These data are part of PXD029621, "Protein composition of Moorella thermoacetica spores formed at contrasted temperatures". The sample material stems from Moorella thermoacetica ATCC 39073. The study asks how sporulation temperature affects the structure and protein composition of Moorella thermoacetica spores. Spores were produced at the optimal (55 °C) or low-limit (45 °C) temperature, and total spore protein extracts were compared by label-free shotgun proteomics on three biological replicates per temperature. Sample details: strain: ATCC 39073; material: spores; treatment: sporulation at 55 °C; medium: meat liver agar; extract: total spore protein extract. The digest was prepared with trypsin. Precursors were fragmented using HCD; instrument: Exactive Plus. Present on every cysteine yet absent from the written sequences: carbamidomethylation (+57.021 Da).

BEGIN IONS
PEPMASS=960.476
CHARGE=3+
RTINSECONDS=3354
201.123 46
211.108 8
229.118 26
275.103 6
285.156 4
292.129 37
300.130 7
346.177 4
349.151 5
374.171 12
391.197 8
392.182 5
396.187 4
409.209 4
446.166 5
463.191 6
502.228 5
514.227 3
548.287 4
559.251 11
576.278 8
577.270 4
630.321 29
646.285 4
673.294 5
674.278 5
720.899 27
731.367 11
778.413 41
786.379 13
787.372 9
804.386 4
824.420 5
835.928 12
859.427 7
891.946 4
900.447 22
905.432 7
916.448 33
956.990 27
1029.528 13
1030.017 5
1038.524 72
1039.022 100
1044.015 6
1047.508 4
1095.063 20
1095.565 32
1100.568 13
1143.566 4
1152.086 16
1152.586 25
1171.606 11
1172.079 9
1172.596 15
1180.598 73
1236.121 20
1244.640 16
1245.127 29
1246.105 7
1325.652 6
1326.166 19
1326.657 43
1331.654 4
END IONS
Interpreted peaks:
y6+	630.321
y7+ +T	731.367
y8+ +Q	859.427
y9+ +G	916.448
y10+ +I	1029.528
y11+ +A	1100.568
y12+ +A	1171.606
y14++ +RI	720.899
y15++ +D	778.413
y16++ +D	835.928
y17++ +E	900.447
y18++ +I	956.990
y19++ +Y	1038.524
y20++ +I	1095.063
y21++ +N	1152.086
y22++ +G	1180.598
y24++ +YQ	1326.166
b2+ +EV	229.118
b3+ +Y	392.182
b7+	804.386
y19-NH3++	1030.017
y21-NH3++	1143.566
y22-NH3++	1172.079
y23-NH3++	1236.121
b2-H2O+	211.108
b3-H2O+	374.171
b4-H2O+	502.228
b5-H2O+	559.251
b6-H2O+	673.294
b6-NH3+	674.278
b7-H2O+	786.379
a2+	201.123
int(GNI)	285.156
int(YQ)	292.129
int(QGN)	300.130
int(YQG)	349.151
int(VYQ)	391.197
int(YQGN)	463.191
y19++ iso1	1039.022
y20++ iso1	1095.565
y21++ iso1	1152.586
y24++ iso1	1326.657
Candidate: EVYQGNIYIEDDRIAAIGQTPATADR (near certain, 99%)
PTMs: none | Monoisotopic mass: 2878.4097 Da | Intensity explained: 85% | Bond coverage: 18 of 25 | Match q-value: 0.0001 | Neutral mass: 2878.406 Da | Stretches of unproven order: E1-V2, R13-I14, P21-R26